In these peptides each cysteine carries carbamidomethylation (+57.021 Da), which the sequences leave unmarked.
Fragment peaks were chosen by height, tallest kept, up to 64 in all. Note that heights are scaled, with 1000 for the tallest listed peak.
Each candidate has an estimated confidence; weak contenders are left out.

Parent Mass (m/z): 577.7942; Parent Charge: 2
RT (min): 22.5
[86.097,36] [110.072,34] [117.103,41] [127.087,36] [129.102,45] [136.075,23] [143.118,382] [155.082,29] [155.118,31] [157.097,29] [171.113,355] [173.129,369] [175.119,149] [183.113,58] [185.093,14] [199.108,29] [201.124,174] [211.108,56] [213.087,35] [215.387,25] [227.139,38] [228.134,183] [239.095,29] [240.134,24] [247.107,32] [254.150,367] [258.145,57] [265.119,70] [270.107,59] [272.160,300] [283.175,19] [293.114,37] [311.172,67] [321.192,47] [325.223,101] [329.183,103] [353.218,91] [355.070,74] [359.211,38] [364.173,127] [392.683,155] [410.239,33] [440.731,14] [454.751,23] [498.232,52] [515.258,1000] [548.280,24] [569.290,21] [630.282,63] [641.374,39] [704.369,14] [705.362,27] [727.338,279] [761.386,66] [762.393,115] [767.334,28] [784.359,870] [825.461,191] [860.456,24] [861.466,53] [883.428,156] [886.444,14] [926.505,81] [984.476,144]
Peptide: AVTVGPDPNER [0.99]
Modified residues: none; Precursor error: +0.9 ppm; Share of listed intensity explained: 75%; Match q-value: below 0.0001; Source protein: Aldehyde dehydrogenase (FRAAL1749, Q0RPX8); Measured neutral mass: 1153.574 Da
Fragment matches: int(GP-CO) 127.087, int(VG-CO) 129.102, a2 143.118, int(GP) 155.082, int(VG) 157.097, b2 171.113, int(VT-CO) 173.129, y1 175.119, int(VT-H2O) 183.113, int(PD-CO) 185.093, int(VT) 201.124, int(PD) 213.087, int(TVG-H2O) 240.134, b3-H2O 254.150, int(TVG) 258.145, int(GPD) 270.107, b3 272.160, b4-H2O 353.218, y6 2+ 364.173, y7 2+ 392.683, b5-H2O 410.239, y4-NH3 498.232, y4 515.258, y5 630.282, y6 727.338, y7-NH3 767.334, y7 784.359, y8 883.428, y9 984.476
Probably co-isolated: EYVGGVNTGTR, charge 2, m/z 576.79; its peaks: b2 293.114, y5 548.280, y7 704.369, y8 761.386, y9 860.456

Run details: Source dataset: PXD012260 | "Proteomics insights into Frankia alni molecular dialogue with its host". This one is from Frankia alni ACN14a. The sample: strain: ACN14a. Cleavage enzyme: trypsin. The experiment used Q Exactive as its mass spectrometer.